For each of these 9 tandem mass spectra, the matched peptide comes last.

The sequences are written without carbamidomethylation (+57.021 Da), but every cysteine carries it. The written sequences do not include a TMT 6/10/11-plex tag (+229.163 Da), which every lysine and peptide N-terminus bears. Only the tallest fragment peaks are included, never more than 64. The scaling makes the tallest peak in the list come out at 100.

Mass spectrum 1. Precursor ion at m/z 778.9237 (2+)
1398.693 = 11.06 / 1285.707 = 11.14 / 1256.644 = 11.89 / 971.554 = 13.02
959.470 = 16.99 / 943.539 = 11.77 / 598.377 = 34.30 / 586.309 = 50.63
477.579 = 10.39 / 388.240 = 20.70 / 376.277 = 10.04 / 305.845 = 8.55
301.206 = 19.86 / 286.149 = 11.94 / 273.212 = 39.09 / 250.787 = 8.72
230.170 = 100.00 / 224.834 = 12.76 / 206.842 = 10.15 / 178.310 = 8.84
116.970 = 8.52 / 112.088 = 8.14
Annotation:
230.170 → cleaved tag
586.309 → y4
273.212 → a1
598.377 → b4
388.240 → b2
301.206 → b1
959.470 → y7
971.554 → b7
286.149 → y2-NH3
1256.644 → y10
112.088 → Imm-R-NH3
Peptide call: ASPLPFEPWQR
ID confidence: 90%

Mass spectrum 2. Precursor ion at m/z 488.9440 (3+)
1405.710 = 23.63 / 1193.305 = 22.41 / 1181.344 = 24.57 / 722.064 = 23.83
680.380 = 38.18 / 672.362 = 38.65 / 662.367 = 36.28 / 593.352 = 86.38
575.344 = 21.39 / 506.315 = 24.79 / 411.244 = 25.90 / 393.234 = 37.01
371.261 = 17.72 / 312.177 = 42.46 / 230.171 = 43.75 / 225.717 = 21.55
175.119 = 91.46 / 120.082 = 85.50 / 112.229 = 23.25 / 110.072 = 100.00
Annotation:
110.072 → Imm-H
175.119 → y1
593.352 → b3
120.082 → Imm-F
230.171 → cleaved tag
312.177 → y2
672.362 → y5
680.380 → b4
393.234 → b1
662.367 → b4-H2O
411.244 → y3
506.315 → b2
575.344 → b3-H2O
Peptide call: YLSSLNFVHR
ID confidence: 99%

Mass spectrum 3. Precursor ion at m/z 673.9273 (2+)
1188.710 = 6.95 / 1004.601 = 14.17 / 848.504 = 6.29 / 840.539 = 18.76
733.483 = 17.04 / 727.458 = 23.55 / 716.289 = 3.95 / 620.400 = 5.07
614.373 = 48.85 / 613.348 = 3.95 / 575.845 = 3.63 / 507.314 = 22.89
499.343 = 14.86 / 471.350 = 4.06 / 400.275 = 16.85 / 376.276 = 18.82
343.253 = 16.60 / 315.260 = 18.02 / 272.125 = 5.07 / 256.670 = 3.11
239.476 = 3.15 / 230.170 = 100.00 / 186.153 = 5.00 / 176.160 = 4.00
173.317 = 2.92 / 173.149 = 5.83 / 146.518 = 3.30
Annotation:
230.170 → cleaved tag
614.373 → b4
727.458 → b5
507.314 → y2
376.276 → y1
840.539 → b6
315.260 → a1
733.483 → y4
400.275 → b2
343.253 → b1
499.343 → b3
1004.601 → y7
848.504 → y5
620.400 → y3
272.125 → GVD internal
471.350 → a3
Peptide call: IGVDLIMK
ID confidence: 99%

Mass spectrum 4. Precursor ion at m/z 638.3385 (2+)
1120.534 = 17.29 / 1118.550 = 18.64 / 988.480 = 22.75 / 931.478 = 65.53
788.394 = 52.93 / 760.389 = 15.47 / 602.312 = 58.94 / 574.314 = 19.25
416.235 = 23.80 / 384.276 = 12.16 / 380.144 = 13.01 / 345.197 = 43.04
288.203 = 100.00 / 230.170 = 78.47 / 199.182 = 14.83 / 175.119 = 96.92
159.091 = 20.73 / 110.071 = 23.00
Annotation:
288.203 → y2
175.119 → y1
230.170 → cleaved tag
931.478 → y7
602.312 → b3
788.394 → b4
345.197 → b1
416.235 → b2
988.480 → b6
159.091 → Imm-W
574.314 → a3
Peptide call: DAWWAEIR
ID confidence: 99%

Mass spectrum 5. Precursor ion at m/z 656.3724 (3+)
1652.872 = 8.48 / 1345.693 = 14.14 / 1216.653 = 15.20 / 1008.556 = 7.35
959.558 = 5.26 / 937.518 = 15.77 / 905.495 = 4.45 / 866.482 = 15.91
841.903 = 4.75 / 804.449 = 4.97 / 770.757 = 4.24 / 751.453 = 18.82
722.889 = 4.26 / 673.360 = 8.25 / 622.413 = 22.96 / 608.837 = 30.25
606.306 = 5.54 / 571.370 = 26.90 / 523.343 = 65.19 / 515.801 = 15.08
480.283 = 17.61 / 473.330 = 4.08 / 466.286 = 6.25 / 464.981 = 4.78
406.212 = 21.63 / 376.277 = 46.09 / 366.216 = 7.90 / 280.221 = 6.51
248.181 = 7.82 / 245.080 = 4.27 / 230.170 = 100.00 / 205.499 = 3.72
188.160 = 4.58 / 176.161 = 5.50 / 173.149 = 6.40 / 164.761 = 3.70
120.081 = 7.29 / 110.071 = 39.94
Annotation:
230.170 → cleaved tag
523.343 → y2
376.277 → y1
608.837 → b7++
622.413 → y3
751.453 → y4
480.283 → b4++
866.482 → y5
937.518 → y6
1216.653 → b7
515.801 → b5++
1345.693 → b8
673.360 → b8++
1008.556 → y7
120.081 → Imm-F
959.558 → b4
722.889 → b9++
Peptide call: KNEEAADEVFK
ID confidence: 99%

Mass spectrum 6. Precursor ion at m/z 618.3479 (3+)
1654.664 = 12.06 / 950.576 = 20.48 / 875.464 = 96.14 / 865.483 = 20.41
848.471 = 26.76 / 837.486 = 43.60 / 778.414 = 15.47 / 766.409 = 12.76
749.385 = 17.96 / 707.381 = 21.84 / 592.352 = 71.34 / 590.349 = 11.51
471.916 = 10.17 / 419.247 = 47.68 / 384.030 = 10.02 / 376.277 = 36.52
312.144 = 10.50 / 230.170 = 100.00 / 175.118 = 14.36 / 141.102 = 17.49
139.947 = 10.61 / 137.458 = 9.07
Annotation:
230.170 → cleaved tag
875.464 → y6
592.352 → y3
837.486 → a5
376.277 → y1
848.471 → b5-NH3
707.381 → y4
865.483 → b5
749.385 → b4-NH3
778.414 → y5
766.409 → b4
Peptide call: HRENVIPADSEK
ID confidence: 99%

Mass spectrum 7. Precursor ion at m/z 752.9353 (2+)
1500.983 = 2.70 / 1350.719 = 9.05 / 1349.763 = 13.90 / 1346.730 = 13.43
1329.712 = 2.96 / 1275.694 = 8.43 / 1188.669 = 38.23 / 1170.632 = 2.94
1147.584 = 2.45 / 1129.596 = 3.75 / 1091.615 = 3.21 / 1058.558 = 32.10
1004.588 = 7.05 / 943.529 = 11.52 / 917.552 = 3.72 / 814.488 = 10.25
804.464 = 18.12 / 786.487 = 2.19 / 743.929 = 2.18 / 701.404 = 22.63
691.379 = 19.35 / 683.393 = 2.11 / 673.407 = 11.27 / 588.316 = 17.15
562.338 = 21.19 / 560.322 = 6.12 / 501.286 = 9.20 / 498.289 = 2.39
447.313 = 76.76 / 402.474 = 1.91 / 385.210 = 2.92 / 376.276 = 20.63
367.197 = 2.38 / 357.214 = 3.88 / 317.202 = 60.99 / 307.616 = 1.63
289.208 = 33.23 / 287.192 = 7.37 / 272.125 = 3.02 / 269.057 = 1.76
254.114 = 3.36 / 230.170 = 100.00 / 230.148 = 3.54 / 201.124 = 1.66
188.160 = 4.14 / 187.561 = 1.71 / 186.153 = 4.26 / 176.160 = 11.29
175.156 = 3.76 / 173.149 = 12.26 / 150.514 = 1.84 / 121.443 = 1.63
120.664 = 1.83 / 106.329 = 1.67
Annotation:
230.170 → cleaved tag
447.313 → y2
317.202 → b1
1188.669 → y9
289.208 → a1
1058.558 → b8
701.404 → b5
562.338 → y3
376.276 → y1
691.379 → y4
804.464 → y5
588.316 → b4
943.529 → b7
673.407 → a5
814.488 → b6
501.286 → b3
1004.588 → y7
560.322 → a4
1129.596 → b9
917.552 → y6
254.114 → PSS-H2O internal
1091.615 → y8
272.125 → PSS internal
385.210 → PSSL internal
498.289 → PSSLL internal
786.487 → a6
743.929 → precursor-H2O++
683.393 → b5-H2O
201.124 → SL internal
Peptide call: SPSSLLEDAK
ID confidence: 99%

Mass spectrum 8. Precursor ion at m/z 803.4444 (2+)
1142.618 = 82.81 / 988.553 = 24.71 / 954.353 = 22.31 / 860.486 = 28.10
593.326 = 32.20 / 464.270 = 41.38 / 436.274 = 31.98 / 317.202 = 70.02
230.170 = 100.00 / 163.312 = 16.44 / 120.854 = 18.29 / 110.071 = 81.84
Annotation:
230.170 → cleaved tag
1142.618 → y10
317.202 → b1
464.270 → b2
593.326 → y3
436.274 → a2
860.486 → y6
988.553 → y8
Peptide call: SFPGGAGPLGCK
ID confidence: 90%

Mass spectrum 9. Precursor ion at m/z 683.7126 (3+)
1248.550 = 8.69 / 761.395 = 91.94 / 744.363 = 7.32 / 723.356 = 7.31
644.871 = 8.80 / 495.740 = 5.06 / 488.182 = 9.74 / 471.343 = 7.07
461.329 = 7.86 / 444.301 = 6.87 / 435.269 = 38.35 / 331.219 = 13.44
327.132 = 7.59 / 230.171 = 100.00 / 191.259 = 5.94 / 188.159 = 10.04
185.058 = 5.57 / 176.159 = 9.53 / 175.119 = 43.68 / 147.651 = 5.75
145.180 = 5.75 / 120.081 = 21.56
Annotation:
230.171 → cleaved tag
761.395 → y6
175.119 → y1
435.269 → y3
120.081 → Imm-F
331.219 → b1
488.182 → PGSMD internal
644.871 → b8++
1248.550 → y11
327.132 → DPN internal
744.363 → y6-NH3
444.301 → b2
Peptide call: TLKPGSMDPNDFLR
ID confidence: 90%

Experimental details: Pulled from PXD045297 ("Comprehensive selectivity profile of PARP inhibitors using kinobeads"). Biological source: Homo sapiens. Kinobeads competition pull-down with PARP inhibitors (olaparib, talazoparib, niraparib) in a lysate mix of human cell lines and placenta, in a 9-point dose-response with TMT quantification. The aim is to find kinase off-targets of each inhibitor. Digestion enzyme: trypsin.